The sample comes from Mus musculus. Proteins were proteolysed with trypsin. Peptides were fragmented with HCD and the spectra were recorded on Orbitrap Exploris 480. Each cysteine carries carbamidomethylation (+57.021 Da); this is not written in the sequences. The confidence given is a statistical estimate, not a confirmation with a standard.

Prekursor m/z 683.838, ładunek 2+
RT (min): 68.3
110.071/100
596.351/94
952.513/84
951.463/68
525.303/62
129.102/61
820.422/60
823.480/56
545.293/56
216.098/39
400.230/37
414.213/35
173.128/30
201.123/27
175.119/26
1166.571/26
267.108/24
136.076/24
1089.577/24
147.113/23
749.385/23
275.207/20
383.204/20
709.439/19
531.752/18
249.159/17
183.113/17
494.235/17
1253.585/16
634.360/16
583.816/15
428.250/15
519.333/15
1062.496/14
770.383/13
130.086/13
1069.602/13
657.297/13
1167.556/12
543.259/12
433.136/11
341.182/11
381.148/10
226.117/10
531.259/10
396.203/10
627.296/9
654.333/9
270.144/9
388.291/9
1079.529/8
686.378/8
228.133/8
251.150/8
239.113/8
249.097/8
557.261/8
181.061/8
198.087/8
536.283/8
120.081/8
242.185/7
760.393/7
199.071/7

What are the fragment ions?
147.11: y1
275.21: y2
388.29: y3
519.33: y4
634.36: y5
749.39: y6
820.42: y7
951.46: y8
1079.53: y9
1253.59: y11
627.30: y11^2
201.12: b2
129.10: y1-18
130.09: y1-17
1062.50: y9-17
531.26: y9-18^2
531.75: y9-17^2
183.11: b2-18
270.14: b3-18
173.13: a2
433.14: int. MADD

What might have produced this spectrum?
LSSQMADDMLKK
Probability correct: 99%
Probably co-isolated: YLHENLPVPQR, 2+, precursor 683.37. Ions: y1 175.12, y3 400.23, b3 414.21, b4 543.26, y5 596.35, b5 657.30, y6 709.44, b6 770.38, y7 823.48, y9 1089.58